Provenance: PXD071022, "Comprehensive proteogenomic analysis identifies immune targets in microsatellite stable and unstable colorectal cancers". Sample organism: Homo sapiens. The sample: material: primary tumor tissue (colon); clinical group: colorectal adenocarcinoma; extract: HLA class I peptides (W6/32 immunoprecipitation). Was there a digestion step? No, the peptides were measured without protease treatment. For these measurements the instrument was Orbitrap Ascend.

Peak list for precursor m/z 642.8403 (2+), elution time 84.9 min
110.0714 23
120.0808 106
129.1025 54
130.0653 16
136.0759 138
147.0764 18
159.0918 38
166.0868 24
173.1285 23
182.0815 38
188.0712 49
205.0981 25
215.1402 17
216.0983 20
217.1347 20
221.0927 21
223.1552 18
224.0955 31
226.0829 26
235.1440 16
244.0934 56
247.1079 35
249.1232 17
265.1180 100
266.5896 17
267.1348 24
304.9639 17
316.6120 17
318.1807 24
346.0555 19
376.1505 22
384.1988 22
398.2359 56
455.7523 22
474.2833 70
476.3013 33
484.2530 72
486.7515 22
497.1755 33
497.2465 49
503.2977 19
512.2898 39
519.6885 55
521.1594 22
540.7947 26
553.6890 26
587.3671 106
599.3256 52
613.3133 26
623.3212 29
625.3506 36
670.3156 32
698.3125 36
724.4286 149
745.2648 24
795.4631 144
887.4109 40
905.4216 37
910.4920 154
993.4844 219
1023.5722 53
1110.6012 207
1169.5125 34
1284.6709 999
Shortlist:
  SSSLDAHIRLW	99%
Mods: none
Molecular formula: C57H89N17O17
Share of listed intensity explained: 60%
Cleavages seen: 10 of 10
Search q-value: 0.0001
Protein: Superkiller complex protein 8 (SKIC8, Q9GZS3)
Neutral mass: 1283.666 Da
Matched peaks: 205.0981 [y1 +W], 318.1807 [y2 +L], 474.2833 [y3 +R], 587.3671 [y4 +I], 724.4286 [y5 +H], 795.4631 [y6 +A], 398.2359 [y6^2+], 910.4920 [y7 +D], 455.7523 [y7^2+], 1023.5722 [y8 +L], 512.2898 [y8^2+], 1110.6012 [y9 +S], 599.3256 [y10^2+ +S], 698.3125 [b7], 484.2530 [b9^2+ +IR], 540.7947 [b10^2+ +L], 244.0934 [b3-H2O], 147.0764 [a2], 670.3156 [a7], 1284.6709 [parent], 110.0714 [imm(H)], 159.0918 [imm(W)]